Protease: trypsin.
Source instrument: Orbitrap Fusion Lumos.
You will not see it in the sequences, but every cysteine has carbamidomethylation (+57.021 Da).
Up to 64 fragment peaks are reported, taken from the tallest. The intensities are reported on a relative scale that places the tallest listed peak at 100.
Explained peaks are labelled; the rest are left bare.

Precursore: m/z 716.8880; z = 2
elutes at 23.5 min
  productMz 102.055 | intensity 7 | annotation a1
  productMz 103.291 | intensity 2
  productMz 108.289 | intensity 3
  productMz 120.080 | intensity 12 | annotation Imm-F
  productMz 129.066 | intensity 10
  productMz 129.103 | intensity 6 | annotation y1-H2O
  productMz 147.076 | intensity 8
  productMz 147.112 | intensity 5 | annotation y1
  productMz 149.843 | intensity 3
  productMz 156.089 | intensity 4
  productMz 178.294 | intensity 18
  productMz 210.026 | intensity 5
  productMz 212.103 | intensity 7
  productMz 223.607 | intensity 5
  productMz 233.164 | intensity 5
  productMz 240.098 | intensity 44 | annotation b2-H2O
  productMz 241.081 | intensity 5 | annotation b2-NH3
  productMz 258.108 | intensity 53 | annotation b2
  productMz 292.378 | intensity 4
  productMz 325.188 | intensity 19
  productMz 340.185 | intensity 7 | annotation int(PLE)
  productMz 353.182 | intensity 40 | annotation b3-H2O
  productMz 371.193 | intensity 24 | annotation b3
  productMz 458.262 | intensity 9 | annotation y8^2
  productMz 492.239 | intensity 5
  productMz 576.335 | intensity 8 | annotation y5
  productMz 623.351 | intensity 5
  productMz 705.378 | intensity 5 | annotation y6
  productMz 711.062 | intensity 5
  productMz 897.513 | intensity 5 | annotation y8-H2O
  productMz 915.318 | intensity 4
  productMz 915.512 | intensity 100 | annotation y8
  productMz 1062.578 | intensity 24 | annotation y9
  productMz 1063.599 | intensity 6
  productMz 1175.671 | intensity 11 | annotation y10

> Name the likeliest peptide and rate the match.
EQLFPLESTLQK
Assignment confidence: almost certain, 99%

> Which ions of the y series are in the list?
y1, y5, y6, y8, y9 and y10.

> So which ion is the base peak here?
The m/z 915.512 peak is y8, meaning the last 8 residues (PLESTLQK), charge 1+.

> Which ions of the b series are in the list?
b2 and b3.